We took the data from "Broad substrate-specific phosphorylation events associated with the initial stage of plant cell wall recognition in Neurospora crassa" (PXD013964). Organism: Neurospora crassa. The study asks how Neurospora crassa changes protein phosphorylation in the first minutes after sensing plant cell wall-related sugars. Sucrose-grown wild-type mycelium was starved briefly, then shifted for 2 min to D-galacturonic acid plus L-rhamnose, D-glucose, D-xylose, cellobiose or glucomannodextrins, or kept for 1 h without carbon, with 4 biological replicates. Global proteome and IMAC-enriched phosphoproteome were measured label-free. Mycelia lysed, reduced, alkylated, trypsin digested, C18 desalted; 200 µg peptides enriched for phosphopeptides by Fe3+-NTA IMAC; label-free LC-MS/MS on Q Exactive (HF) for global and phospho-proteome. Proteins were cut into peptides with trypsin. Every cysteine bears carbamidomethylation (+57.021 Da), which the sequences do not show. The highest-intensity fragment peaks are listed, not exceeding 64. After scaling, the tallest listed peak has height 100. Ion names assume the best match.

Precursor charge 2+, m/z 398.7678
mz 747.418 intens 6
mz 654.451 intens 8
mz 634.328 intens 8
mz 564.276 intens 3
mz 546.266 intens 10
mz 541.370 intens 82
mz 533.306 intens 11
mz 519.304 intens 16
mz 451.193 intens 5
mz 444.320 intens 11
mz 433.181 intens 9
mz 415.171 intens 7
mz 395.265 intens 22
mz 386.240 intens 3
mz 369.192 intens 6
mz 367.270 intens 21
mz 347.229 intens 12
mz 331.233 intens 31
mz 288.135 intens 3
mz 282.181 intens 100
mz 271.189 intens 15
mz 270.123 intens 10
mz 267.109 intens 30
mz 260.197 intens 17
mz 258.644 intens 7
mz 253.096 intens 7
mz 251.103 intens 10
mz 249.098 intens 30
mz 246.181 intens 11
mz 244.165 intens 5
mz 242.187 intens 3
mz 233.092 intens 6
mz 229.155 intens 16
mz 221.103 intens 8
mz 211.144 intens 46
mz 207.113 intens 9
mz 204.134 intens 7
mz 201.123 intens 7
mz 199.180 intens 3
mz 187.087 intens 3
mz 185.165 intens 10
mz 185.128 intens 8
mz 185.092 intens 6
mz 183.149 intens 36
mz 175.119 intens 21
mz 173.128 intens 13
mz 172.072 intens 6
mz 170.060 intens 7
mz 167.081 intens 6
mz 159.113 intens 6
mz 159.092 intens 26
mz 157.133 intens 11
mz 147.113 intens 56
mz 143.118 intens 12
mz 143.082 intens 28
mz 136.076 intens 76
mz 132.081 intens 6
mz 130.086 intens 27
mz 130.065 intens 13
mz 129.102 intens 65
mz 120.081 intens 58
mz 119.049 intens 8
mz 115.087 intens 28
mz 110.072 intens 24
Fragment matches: 147.113 is y1+ +K, 260.197 is y2+ +L, 331.233 is y3+ +A, 444.320 is y4+ +L, 541.370 is y5+ +P, 271.189 is y5++, 654.451 is y6+ +I, 143.082 is b2+ +AA, 129.102 is y1-H2O+, 130.086 is y1-NH3+, 242.187 is y2-H2O+, 115.087 is a2+, 282.181 is int AIP, 395.265 is int AIPL
Assignment: AAIPLALK (near certain, 99%)
Chemical formula: C38H69N9O9
Calculated mass: 795.5218 Da
Intensity explained: 42%
Bond coverage: 6 of 7
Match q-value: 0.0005
Organism: Neurospora crassa
Observed mass: 795.521 Da